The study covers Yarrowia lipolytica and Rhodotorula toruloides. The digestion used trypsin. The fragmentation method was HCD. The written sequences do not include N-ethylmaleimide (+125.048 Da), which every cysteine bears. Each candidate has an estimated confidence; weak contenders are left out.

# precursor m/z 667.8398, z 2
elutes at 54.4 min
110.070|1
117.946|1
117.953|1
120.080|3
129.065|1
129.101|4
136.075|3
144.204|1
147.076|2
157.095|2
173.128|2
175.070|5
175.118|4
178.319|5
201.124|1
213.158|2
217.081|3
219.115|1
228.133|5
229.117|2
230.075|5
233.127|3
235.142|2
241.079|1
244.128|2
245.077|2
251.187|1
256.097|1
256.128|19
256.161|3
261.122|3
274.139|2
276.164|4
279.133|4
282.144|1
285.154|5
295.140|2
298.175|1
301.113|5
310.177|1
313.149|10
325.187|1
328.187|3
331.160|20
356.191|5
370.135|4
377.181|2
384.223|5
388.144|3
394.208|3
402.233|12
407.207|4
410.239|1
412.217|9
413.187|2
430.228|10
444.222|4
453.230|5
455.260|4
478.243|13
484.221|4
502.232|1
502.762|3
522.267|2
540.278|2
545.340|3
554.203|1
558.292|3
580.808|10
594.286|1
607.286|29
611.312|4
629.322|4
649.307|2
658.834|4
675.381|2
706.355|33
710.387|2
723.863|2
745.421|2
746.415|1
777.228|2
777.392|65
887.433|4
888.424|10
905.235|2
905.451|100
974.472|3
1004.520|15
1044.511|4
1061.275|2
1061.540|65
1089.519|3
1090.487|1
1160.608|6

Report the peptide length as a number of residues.
Peptide length = 13 residues.

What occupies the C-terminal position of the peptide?
Arginine [R].

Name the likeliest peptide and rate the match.
* SSVGVQAVEAMTR: 0.99

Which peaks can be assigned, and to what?
y1+ 175.12
y2+ 276.16
y3+ 407.21
y4+ 478.24
y5+ 607.29
y6+ 706.36
y7+ 777.39
y8+ 905.45
y8++ 453.23
y9+ 1004.52
y9++ 502.76
y10+ 1061.54
y11+ 1160.61
y11++ 580.81
b2+ 175.07
b3+ 274.14
b4+ 331.16
b5+ 430.23
b6+ 558.29
b7+ 629.32
y8-H2O+ 887.43
y8-NH3+ 888.42
y8-H2O++ 444.22
y10-NH3+ 1044.51
y10-H2O++ 522.27
b3-H2O+ 256.13
b4-H2O+ 313.15
b5-H2O+ 412.22
b6-H2O+ 540.28
b7-H2O+ 611.31
b8-H2O+ 710.39
a2+ 147.08
a5+ 402.23
precursor-H2O++ 658.83
internal VG-CO 129.10
internal VG 157.10
internal VE-CO 201.12
internal VQ 228.13
internal VE 229.12
internal SVG 244.13
internal GVQ 285.15
internal GVQA 356.19
internal VGVQ 384.22

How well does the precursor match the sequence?
By calculation the m/z is 667.8403, which means an error of -0.7 ppm.

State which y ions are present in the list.
y1, y2, y3, y4, y5, y6, y7, y8, y9, y10 and y11.

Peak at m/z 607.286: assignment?
Identity of m/z 607.286: y5+ - the last 5 residues (EAMTR), charge 1+.

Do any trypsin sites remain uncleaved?
No missed sites.